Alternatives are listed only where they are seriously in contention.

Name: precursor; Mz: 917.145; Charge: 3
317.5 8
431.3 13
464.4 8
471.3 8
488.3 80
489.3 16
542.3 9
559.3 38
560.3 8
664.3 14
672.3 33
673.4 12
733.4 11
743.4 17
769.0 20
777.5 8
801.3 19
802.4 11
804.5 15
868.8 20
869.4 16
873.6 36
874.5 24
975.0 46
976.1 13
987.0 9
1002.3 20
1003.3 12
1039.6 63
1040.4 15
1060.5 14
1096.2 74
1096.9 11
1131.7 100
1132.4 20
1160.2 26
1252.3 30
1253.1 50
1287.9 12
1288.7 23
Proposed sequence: AGAPVYLAAVM(ox)EYLAAEVLELAGNAAR (prob. 0.90)
Modifications: oxidation on M11
Molecular formula: C123H197N31O38S
Share of listed intensity explained: 68%
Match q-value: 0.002
Protein's organism: Bemisia tabaci
Cleavage: one end was not made by the enzyme
Order taken from the database: A1-A8, A9-M11, E12-L14, V18-L19, E20-A22, N24-A25, A26-R27
Fragment ions:
431.3  y(4)
488.3  y(5)
489.3  y(5) iso1
559.3  y(6) or b(6)
672.3  y(7) or b(7)
733.4  b(14)(2+)
743.4  b(8)
769.0  b(15)(2+)
801.3  y(8)
802.4  y(8) iso1
804.5  b(16)(2+)
868.8  b(17)(2+)
975.0  b(19)(2+)
1039.6  y(20)(2+) or b(20)(2+)
1060.5  b(11)
1096.2  y(21)(2+) or b(21)(2+)
1131.7  b(22)(2+)
1160.2  b(23)(2+)
1253.1  b(25)(2+)

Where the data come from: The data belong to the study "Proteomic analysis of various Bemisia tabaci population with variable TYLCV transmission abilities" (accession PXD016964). Organism: Bemisia tabaci. Sample details: material: whole adult insects; medium: cotton seedlings. The protease here was trypsin. These spectra were measured on LTQ Orbitrap Velos. Fragment tolerance: 0.5 m/z.